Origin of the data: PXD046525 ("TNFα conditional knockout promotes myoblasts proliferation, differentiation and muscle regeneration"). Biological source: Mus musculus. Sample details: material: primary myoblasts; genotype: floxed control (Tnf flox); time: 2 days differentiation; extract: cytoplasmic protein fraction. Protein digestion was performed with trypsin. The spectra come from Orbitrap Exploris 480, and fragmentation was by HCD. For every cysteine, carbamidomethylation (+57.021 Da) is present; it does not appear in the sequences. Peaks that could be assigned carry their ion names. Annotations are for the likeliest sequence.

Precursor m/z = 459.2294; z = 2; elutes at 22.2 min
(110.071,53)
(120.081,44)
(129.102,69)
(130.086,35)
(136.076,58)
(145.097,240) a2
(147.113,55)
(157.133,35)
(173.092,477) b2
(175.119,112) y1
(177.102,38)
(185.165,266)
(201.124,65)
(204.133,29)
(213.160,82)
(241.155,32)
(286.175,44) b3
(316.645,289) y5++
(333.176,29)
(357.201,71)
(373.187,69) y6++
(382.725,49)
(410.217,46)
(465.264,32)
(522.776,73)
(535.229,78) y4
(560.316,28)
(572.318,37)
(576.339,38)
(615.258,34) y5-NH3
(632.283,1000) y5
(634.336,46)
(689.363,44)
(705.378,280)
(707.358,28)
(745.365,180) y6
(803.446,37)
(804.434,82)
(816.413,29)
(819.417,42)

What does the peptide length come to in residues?
It contains 8 residues.

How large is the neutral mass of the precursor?
The calculation (m/z − 1.00728) × 2 returns 916.444 Da.

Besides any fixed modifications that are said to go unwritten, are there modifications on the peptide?
Modifications to report: none.

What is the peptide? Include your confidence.
TALPNMDR (firm, 98%)

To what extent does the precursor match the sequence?
The mass error is +0.6 ppm, as the calculated m/z is 459.2291.

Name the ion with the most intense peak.
The peak at m/z 632.283 comes from y5, that is, the last 5 residues (PNMDR), charge 1+.

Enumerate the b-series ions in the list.
b2 and b3.